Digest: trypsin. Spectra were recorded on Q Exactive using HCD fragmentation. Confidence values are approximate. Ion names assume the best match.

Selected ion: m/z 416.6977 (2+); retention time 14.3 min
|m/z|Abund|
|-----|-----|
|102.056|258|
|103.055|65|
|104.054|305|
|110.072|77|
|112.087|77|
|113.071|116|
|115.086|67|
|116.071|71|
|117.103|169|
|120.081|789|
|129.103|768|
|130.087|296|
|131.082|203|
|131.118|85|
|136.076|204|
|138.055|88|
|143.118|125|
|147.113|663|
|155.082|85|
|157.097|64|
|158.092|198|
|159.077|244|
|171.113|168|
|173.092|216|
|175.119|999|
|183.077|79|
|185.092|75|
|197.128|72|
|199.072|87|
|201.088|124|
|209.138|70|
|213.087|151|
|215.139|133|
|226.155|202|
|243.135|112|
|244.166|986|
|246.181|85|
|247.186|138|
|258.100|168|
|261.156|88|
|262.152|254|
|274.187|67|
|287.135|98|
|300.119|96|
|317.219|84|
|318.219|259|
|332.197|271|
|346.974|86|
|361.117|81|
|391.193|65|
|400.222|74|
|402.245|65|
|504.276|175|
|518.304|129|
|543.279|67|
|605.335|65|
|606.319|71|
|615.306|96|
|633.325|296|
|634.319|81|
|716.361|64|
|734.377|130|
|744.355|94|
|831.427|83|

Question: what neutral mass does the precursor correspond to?
(m/z − 1.00728) × 2 = 831.381 Da.

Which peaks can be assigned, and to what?
y1 147.11; y2 244.17; y5 543.28; b2 159.08; y1-H2O 129.10; y1-NH3 130.09; y2-H2O 226.16; a2 131.08; internal-SPD 300.12; immonium M 104.05

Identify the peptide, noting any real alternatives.
1) TGMSPDPK 0.98